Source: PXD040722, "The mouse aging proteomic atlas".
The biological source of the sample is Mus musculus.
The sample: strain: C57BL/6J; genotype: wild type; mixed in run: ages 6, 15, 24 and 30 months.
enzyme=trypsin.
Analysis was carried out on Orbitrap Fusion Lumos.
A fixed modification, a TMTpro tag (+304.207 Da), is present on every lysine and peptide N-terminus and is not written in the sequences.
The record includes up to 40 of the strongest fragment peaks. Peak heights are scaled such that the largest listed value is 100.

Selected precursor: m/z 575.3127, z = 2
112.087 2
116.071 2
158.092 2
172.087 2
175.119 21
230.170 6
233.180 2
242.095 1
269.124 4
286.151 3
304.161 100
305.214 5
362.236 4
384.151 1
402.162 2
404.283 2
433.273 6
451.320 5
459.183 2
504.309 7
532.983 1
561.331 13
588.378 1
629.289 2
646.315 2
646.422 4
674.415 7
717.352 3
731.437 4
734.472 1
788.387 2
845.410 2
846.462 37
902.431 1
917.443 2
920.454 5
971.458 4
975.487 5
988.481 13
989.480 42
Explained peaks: R-NH3 immonium 112.087 | y1-NH3+ 158.092 | y1+ 175.119 | y2-H2O+ 286.151 | y2+ 304.161 | intact tag 305.214 | b1+ 362.236 | y3-NH3+ 402.162 | b2+ 433.273 | y4-NH3+ 459.183 | b3+ 504.309 | b4+ 561.331 | y6-NH3+ 629.289 | y6+ 646.315 | a5+ 646.422 | b5+ 674.415 | y7+ 717.352 | b6+ 731.437 | y8+ 788.387 | b7+ 846.462
ID: GAAGLGDER
Confidence: confident, 99%
Modified residues: only the fixed ones | Calculated monoisotopic mass: 1148.6110 Da | Mass error: -0.2 ppm | Cleavages seen: 8 of 8 | Source protein: Band 4.1-like protein 4B (Epb41l4b, Q9JMC8) | Residues: 25-33 | Precursor neutral mass: 1148.611 Da